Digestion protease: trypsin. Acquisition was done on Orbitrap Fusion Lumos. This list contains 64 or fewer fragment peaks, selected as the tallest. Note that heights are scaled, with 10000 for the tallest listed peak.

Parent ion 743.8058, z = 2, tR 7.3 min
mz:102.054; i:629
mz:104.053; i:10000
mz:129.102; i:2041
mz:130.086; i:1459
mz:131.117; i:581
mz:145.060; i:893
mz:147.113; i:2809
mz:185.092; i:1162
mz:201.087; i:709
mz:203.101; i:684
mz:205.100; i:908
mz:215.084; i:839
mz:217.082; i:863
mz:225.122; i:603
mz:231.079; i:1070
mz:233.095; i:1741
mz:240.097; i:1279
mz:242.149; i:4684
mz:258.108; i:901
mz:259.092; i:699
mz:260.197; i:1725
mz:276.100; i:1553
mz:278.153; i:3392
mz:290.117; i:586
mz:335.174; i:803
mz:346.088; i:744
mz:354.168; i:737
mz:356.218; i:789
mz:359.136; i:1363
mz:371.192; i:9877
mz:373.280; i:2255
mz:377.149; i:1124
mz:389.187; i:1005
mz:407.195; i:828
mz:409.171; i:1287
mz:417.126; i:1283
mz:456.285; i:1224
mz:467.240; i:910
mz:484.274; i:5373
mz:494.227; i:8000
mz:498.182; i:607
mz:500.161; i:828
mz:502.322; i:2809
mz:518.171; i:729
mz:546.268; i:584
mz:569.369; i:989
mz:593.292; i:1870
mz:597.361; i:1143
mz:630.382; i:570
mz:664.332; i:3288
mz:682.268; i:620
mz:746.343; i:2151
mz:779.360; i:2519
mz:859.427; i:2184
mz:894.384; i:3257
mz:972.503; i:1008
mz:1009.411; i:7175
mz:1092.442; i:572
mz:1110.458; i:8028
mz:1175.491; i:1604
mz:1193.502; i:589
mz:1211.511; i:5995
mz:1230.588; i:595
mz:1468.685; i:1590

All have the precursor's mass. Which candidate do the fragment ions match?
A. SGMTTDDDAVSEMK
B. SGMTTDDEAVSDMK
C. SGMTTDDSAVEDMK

A, SGMTTDDDAVSEMK. In terms of matched b and y ions, the counts are 14 for A, 10 for B and 10 for C.

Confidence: very high
Peaks accounted for: imm(M) (104.053) | y10 (1110.458) | y4 (494.227) | y9 (1009.411) | y11 (1211.511) | y2 (278.153) | y6 (664.332) | y8 (894.384) | y1 (147.113) | y7 (779.360) | y1-H2O (129.102) | y5 (593.292) | MT internal (233.095) | b3 (276.100) | y1-NH3 (130.086) | b4-H2O (359.136) | DDDA internal (417.126) | TT-H2O internal (185.092) | b4 (377.149) | y3-H2O (389.187) | MT-CO internal (205.100) | b2 (145.060) | TD internal (217.082) | MT-H2O internal (215.084) | y3 (407.195) | DDD internal (346.088) | TT internal (203.101) | imm(E) (102.054) | y11-H2O (1193.502) | GMT internal (290.117) | y10-H2O (1092.442)